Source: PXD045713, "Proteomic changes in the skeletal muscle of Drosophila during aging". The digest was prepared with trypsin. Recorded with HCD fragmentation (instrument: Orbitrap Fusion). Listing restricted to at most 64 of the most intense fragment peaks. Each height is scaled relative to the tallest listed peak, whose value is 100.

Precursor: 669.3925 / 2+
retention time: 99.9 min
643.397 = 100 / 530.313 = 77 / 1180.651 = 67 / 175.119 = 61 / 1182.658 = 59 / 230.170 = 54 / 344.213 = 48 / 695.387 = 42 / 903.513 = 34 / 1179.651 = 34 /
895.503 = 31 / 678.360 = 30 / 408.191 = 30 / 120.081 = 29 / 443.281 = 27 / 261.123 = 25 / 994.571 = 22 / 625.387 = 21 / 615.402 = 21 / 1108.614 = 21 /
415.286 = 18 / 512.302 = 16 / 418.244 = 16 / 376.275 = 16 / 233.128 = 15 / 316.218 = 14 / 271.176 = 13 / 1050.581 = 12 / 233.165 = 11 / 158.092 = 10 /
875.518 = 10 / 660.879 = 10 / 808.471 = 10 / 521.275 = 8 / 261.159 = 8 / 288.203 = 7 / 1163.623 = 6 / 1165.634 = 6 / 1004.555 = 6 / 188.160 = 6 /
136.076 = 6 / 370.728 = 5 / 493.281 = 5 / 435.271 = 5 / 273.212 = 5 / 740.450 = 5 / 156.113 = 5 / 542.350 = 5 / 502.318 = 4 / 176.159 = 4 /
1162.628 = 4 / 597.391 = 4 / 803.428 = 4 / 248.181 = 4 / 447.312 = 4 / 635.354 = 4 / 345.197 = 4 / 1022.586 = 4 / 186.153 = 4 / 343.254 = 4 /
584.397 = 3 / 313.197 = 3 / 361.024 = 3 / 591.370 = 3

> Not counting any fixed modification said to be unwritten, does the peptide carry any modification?
Yes. Reportable: a TMT 6/10/11-plex tag on the N-terminus.

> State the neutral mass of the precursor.
First m/z − 1.00728, then × 2: 1336.770 Da.

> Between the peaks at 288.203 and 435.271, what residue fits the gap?
Between the peaks lies a gap of 147.068, matching phenylalanine (F), for which the residue mass is 147.068.

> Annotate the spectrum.
120.081 is F immonium, 136.076 is Y immonium, 158.092 is y1-NH3, 175.119 is y1, 230.170 is intact tag, 233.128 is int PY-CO, 233.165 is int FL-CO, 261.123 is int PY, 261.159 is int FL, 271.176 is y2-NH3, 288.203 is y2, 316.218 is a1, 344.213 is b1, 408.191 is int PYF, 415.286 is a2, 418.244 is y3-NH3, 435.271 is y3, 443.281 is b2, 502.318 is a3, 512.302 is b3-H2O, 521.275 is int IPYF, 530.313 is b3, 615.402 is a4, 625.387 is b4-H2O, 643.397 is b4, 660.879 is precursor-NH3++, 678.360 is y5-NH3, 695.387 is y5, 740.450 is b5, 808.471 is y6, 875.518 is a6, 895.503 is y7, 903.513 is b6, 994.571 is y8, 1022.586 is a7, 1050.581 is b7

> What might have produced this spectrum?
(tmt)-NVSIPYFLR (99%)